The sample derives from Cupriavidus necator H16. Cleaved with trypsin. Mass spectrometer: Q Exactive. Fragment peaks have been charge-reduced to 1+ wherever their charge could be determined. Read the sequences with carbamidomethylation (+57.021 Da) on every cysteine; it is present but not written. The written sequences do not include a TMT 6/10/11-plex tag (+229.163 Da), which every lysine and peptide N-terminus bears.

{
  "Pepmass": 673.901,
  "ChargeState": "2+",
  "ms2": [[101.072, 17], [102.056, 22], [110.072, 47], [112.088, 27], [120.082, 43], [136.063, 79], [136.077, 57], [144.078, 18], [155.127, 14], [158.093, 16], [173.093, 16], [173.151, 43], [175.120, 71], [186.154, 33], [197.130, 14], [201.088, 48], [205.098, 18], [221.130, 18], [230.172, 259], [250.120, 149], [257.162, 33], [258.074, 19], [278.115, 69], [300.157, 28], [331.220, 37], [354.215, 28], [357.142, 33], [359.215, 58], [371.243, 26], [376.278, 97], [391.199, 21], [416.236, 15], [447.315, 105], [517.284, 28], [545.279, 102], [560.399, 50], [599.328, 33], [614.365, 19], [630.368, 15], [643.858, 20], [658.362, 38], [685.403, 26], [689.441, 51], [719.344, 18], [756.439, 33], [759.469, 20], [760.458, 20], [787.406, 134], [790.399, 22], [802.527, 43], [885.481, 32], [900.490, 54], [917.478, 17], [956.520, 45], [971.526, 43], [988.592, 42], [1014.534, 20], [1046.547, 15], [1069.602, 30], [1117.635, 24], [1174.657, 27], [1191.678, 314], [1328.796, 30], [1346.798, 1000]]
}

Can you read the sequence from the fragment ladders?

Precursor record: m/z 673.901 | charge 2+ | neutral mass 1345.787 Da.

The y ions, taken from the C-terminus, build up from water plus a proton (19.018):
y1 376.278: +357.260 = K(+229.16)
y2 447.315: +71.037 = A
y3 560.399: +113.084 = L/I
y4 689.441: +129.042 = E
y5 802.527: +113.086 = L/I
y ion 988.592: +186.065 = a gap that may be W, or A + D, or E + G (this step gives no order)
Going from the last y ion to the whole peptide (MH+): 358.20 = E with the terminal +229.16

b series, N-terminal end first, starting from the mass of a proton (1.007):
b1 359.215: +358.208 = E with the terminal +229.16
b2 416.236: +57.021 = G
b3 545.279: +129.043 = E
b4 658.362: +113.083 = L/I
b5 787.406: +129.044 = E
b6 900.490: +113.084 = L/I
b7 971.526: +71.036 = A
MH+ - H2O - last b ion: 357.26 = K(+229.16)

The peptide assignment is EGEIEIAK, for which the calculated mass is 1345.786 Da. The masses do not tell L from I, so that choice is not read from the ladders.

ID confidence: 0.99
Peak identities:
- 376.278: y1
- 447.315: y2
- 560.399: y3
- 689.441: y4
- 802.527: y5
- 988.592: y7
- 359.215: b1
- 416.236: b2
- 545.279: b3
- 658.362: b4
- 787.406: b5
- 900.490: b6
- 971.526: b7
- 331.220: a1
- 517.284: a3
- 630.368: a4
- 1346.798: precursor
- 300.157: int GEI
- 102.056: E immonium
- 230.172: whole tag